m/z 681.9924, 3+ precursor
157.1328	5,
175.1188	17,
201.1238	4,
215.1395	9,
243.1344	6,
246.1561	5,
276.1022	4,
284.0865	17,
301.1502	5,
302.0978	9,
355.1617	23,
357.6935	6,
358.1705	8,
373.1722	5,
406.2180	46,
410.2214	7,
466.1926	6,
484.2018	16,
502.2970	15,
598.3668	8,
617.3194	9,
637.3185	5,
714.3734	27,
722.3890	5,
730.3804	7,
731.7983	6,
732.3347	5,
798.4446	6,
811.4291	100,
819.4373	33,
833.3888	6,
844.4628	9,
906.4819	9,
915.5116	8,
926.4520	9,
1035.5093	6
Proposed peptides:
* EGDVTSGMVK(+114.04)DPPDVLDR	0.90
Mods: a diglycine remnant of ubiquitin on K10
Chemical formula: C84H138N24O33S
Mass error: -1.2 ppm
Intensity explained: 63%
Organism: Mus musculus
Precursor neutral mass: 2042.955 Da
Peak labels: y1 = 175.1188 | internal VT = 201.1238 | internal SGM = 276.1022 | b3-H2O = 284.0865 | b3 = 302.0978 | y6^2 = 357.6935 | internal K(+114.04)D = 358.1705 | internal GDVT = 373.1722 | y7^2 = 406.2180 | b5-H2O = 484.2018 | y4 = 502.2970 | y5 = 617.3194 | internal PPDVLD = 637.3185 | y6 = 714.3734 | y7 = 811.4291 | y8 = 926.4520

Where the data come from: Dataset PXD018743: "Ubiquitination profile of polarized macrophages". Sample origin: Mus musculus. Proteolysis: trypsin. Instrument = Q Exactive; fragmentation = HCD.